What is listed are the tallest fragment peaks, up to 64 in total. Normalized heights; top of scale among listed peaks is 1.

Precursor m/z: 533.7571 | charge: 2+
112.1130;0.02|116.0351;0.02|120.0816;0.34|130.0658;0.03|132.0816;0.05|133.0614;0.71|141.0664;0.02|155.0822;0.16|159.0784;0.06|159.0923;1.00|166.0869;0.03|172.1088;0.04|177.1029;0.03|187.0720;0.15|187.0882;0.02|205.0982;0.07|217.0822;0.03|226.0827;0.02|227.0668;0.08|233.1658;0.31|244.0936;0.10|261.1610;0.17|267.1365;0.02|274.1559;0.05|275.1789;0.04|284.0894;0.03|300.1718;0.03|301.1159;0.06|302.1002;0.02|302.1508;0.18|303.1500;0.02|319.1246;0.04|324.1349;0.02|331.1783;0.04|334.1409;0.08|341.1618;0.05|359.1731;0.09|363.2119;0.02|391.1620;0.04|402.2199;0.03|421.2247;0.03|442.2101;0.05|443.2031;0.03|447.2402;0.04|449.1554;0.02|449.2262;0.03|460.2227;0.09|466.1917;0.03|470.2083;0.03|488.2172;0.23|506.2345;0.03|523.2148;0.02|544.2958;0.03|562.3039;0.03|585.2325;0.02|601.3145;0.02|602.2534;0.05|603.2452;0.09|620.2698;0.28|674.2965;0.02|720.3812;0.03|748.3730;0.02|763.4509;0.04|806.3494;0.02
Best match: FLWPGFGEN [0.99]
Molecular formula: C53H67N11O13
Calculated mass: 1065.4920 Da
Bonds covered: 6 of 8
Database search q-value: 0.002
Observed mass: 1065.500 Da
Stretches of unproven order: F1-L2, G7-E8
Matched peaks: y1 +N 133.0614, y3 +GE 319.1246, y4 +F 466.1917, y5 +G 523.2148, y6 +P 620.2698, y7 +W 806.3494, b2 +FL 261.1610, b3 +W 447.2402, b4 +P 544.2958, b5 +G 601.3145, b6 +F 748.3730, y1-NH3 116.0351, y2-H2O 244.0936, y3-H2O 301.1159, y3-NH3 302.1002, y6-H2O 602.2534, y6-NH3 603.2452, a2 233.1658, internal PG 155.0822, internal GE-CO 159.0784, internal GF-CO 177.1029, internal GE 187.0720, internal GF 205.0982, internal LW 300.1718, internal PGF 302.1508, internal FGE 334.1409, internal WPG 341.1618, internal PGFG 359.1731, internal GFGE 391.1620, internal PGFGE 488.2172, Imm-F 120.0816, Imm-W 159.0923

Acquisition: The sample analysed here came from Homo sapiens. The proteins underwent trypsin digestion. Fragmentation was carried out by HCD, with Q Exactive as the instrument.